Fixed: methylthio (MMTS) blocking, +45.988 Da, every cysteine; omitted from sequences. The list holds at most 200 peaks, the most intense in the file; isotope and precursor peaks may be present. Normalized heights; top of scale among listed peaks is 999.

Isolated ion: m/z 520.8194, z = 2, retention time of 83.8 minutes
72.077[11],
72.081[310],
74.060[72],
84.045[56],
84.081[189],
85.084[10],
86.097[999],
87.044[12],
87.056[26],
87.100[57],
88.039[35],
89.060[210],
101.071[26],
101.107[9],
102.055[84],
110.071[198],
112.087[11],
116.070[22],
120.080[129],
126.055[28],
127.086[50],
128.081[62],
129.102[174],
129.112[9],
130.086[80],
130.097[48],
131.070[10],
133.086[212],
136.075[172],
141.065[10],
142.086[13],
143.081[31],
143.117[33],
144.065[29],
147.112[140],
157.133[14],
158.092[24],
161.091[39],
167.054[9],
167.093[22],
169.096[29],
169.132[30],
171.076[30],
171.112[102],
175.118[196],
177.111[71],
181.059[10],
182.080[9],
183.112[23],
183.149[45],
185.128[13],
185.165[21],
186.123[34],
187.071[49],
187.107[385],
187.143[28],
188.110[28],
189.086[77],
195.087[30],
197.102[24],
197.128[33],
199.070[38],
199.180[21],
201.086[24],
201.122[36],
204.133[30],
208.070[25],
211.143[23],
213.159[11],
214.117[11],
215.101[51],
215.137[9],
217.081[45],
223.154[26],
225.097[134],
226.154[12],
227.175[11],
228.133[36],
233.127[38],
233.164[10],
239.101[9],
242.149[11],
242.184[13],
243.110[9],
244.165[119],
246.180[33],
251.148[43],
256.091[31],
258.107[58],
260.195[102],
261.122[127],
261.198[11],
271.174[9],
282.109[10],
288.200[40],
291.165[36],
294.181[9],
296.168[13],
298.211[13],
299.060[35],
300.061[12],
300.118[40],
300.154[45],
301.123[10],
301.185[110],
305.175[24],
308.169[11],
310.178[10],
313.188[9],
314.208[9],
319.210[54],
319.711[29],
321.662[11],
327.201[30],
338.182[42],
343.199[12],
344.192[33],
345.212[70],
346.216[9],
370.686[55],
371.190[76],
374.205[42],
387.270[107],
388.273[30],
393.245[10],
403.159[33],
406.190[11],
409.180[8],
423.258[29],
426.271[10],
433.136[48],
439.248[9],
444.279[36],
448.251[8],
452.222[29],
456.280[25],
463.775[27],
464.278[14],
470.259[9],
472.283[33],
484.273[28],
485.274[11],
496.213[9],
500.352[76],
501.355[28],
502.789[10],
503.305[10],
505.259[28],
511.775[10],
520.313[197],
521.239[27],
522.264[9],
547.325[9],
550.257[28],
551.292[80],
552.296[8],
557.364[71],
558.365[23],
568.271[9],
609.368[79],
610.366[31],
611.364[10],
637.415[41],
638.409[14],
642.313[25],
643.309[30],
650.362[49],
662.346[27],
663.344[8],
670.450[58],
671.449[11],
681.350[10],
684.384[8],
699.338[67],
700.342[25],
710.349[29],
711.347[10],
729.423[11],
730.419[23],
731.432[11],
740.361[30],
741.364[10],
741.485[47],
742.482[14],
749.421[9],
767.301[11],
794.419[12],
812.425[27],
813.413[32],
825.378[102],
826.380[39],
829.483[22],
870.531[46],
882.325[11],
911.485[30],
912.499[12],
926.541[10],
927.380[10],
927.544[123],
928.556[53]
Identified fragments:
  147.112 y1
  244.165 y2
  345.212 y3
  444.279 y4
  557.364 y5
  670.450 y6
  741.485 y7
  870.531 y8
  927.544 y9
  171.112 b2
  300.154 b3
  371.190 b4
  484.273 b5
  129.102 y1-H2O
  130.086 y1-NH3
  226.154 y2-H2O
  327.201 y3-H2O
  426.271 y4-H2O
  143.117 a2
  343.199 a4
  456.280 a5
  258.107 int GEA
  298.211 int AII
  314.208 int IVT
  72.081 immonium V
  74.060 immonium T
  84.045 immonium E-H2O
  84.081 immonium K-NH3
  86.097 immonium L/I
  101.107 immonium K
  102.055 immonium E
  85.084 immonium K-NH3 isotope
  87.100 immonium L/I isotope
  346.216 y3 isotope
  485.274 b5 isotope
  558.365 y5 isotope
  671.449 y6 isotope
  742.482 y7 isotope
  928.556 y9 isotope
Call: IGEAIIVTPK
How sure: firm, 99%
Modified residues: none
Error: -3.4 ppm
Bond coverage: 9 of 9
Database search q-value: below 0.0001
Organism: Saccharomyces cerevisiae

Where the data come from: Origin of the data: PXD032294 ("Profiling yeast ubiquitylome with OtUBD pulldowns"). Material from Saccharomyces cerevisiae was analysed. Conditions of this sample: material: whole cell lysate, affinity pulldown eluate; medium: YPD; time: mid-exponential phase. Proteins were cut into peptides with trypsin. The instrument used was Q Exactive.